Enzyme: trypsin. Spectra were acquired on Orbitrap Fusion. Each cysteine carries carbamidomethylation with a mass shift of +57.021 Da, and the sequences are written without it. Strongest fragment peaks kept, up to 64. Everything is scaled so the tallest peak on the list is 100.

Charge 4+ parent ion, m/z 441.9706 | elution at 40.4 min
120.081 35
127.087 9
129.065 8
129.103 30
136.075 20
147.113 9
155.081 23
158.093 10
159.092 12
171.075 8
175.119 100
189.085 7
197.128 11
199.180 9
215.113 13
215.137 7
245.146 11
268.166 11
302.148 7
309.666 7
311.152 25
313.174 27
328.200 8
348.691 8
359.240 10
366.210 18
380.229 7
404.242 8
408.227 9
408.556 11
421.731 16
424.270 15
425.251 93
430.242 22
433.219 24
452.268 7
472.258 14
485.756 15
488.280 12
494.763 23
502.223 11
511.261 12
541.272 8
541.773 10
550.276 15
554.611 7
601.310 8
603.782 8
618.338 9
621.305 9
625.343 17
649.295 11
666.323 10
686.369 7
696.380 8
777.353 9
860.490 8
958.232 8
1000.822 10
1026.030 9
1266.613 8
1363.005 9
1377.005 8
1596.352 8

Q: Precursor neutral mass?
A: Mass (neutral) 1763.853 Da, computed as (m/z − 1.00728) × 4.

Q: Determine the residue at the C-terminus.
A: Arginine, symbol R.

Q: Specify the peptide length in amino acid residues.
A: 14 residues in total.

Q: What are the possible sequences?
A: SEREFQEQLESARR - 0.99

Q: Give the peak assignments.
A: 175.119 = y1+; 120.081 = immonium F; 433.219 = int. REF; 494.763 = y8++; 430.242 = y7++; 366.210 = y6++; 421.731 = y7-NH3++; 485.756 = y8-H2O++; 550.276 = y9-NH3++; 472.258 = y4-NH3+; 245.146 = y4++; 649.295 = b5+; 502.223 = b4+; 158.093 = y1-NH3+; 618.338 = y5+; 777.353 = b6+; 601.310 = y5-NH3+; 189.085 = a2+; 309.666 = y5++

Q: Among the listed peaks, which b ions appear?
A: b4, b5 and b6.